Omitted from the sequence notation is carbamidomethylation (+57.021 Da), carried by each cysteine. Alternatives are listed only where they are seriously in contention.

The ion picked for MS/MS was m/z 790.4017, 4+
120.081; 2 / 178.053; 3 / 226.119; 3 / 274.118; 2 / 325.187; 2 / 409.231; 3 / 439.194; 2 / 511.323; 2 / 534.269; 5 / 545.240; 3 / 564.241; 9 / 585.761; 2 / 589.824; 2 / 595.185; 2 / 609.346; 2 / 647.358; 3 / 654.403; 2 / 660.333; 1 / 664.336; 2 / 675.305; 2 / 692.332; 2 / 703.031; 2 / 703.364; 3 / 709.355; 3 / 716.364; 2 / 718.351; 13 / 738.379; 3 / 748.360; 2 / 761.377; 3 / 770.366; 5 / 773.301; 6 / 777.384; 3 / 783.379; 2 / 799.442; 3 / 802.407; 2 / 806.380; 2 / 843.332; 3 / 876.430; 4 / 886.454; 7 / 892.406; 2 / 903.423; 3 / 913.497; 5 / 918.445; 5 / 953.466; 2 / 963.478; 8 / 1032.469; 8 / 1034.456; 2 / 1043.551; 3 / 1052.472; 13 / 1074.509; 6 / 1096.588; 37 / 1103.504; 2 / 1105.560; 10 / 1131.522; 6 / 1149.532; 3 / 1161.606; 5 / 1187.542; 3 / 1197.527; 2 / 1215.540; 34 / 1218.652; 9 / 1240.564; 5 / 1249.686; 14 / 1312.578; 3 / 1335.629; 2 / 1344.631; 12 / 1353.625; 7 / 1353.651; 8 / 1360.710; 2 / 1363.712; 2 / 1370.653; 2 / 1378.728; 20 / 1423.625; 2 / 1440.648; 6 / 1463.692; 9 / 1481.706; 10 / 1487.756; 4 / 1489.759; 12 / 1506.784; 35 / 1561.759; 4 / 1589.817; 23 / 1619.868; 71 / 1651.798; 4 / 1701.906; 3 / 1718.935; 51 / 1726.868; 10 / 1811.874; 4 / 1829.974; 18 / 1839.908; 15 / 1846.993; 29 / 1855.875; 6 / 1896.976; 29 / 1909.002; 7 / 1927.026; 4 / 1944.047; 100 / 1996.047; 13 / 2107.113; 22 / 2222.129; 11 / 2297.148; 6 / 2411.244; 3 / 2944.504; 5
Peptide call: CHKHQVFDYPQVLQEATFCVVLRGAR, probability 0.85
Molecular formula: C140H216N42O38S2 | Monoisotopic mass: 3157.5702 Da | Share of listed intensity explained: 54% | Source protein: Exostosin-2 (EXT2, Q93063) | Residues whose order the peaks leave open: C1-F7, T17-R26
Explained peaks:
* 120.08 = immonium F
* 226.12 = int. PQ
* 325.19 = int. PQV
* 545.24 = b4-H2O
* 589.82 = y10 2+
* 654.40 = y6-NH3
* 770.37 = b12 2+
* 913.50 = y8-NH3
* 1034.46 = b8-H2O
* 1052.47 = b8
* 1187.54 = a9
* 1197.53 = b9-H2O
* 1215.54 = b9
* 1249.69 = y11
* 1312.58 = b10
* 1360.71 = y12-H2O
* 1378.73 = y12
* 1423.63 = b11-NH3
* 1440.65 = b11
* 1489.76 = y13-NH3
* 1506.78 = y13
* 1619.87 = y14
* 1701.91 = y15-NH3
* 1718.94 = y15
* 1829.97 = y16-NH3
* 1846.99 = y16
* 1927.03 = y17-NH3
* 1944.05 = y17
* 2107.11 = y18
* 2222.13 = y19

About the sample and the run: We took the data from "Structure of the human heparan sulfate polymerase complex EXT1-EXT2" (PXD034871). The sample comes from Homo sapiens. The sample: strain: FreeStyle 293-F; material: purified recombinant protein complex (EXT1-EXT2); genotype: co-expression of N-terminally truncated EXT1 and EXT2 (His-tagged, secreted); extract: in-gel trypsin digest. Cleaved with trypsin. For these measurements the instrument was Q Exactive.